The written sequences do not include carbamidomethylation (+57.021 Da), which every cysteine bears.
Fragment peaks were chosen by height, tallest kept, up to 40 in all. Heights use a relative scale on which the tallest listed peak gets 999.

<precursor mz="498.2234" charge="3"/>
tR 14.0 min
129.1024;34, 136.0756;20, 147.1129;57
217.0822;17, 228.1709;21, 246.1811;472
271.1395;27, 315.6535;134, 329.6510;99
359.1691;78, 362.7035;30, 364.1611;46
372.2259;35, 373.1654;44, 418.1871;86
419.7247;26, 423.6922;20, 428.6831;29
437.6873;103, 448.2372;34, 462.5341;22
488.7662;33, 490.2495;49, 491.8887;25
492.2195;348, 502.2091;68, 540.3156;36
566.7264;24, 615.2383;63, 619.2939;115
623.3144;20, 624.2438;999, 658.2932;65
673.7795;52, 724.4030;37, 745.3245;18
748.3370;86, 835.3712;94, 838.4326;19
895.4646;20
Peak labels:
129.10 y1-H2O+
136.08 Y immonium
147.11 y1+
217.08 int SE
228.17 y2-H2O+
246.18 y2+
329.65 b6++
364.16 b3-NH3+
373.17 b7++
418.19 y7++
428.68 b8-H2O++
437.69 b8++
490.25 y4+
492.22 parent-H2O+++
502.21 b9++
566.73 b10++
615.24 b11-H2O++
619.29 y5+
624.24 b11++
658.29 b6+
673.78 b12++
745.32 b7+
748.34 y6+
835.37 y7+
Best hit: HKDGGYSEEEDVK
How sure: 0.99
Mass error: +0.4 ppm
Intensity explained: 83%
Bonds covered: 7 of 12
Neutral mass: 1491.648 Da

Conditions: Conditions of this sample: run type: standard. Tandem mass spectra were obtained by HCD. These are synthetic peptides, not a digest.